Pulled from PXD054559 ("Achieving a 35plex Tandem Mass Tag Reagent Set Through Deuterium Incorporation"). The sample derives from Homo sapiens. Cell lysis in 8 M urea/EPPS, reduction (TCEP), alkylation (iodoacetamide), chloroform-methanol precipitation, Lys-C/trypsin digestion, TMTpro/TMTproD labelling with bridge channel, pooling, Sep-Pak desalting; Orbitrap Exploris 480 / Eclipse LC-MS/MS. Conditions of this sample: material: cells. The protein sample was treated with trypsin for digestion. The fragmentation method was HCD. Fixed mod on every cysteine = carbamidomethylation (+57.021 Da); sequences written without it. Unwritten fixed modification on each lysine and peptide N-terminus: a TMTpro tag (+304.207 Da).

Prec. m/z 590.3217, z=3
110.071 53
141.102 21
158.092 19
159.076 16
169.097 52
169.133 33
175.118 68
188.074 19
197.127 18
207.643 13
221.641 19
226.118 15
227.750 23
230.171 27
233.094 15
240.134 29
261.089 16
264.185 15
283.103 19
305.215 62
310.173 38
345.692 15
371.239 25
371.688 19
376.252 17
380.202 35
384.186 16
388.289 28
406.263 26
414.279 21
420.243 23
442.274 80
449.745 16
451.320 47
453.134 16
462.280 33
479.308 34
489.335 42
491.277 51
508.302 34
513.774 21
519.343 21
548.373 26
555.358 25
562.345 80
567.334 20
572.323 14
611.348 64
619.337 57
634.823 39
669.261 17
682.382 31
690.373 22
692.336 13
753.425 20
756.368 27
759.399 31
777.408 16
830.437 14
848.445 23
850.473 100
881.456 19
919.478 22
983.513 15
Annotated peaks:
158.092 → y1-NH3
175.118 → y1
240.134 → int. AAP
305.215 → cleaved tag
384.186 → y3-NH3
420.243 → b1
491.277 → b2
611.348 → y5
619.337 → b3
682.382 → y6
690.373 → b4
753.425 → y7
759.399 → b5-H2O
777.408 → b5
830.437 → b6-H2O
848.445 → b6
850.473 → y8
919.478 → b7
ID: DAQASAAPAAPLPER
Est. probability: 99%
Monoisotopic mass: 1767.9440 Da | Mass error: -0.4 ppm | Backbone bonds with an ion: 11 of 14 | Source protein: Equilibrative nucleoside transporter 1 (SLC29A1, Q99808) | Position in protein: 59-73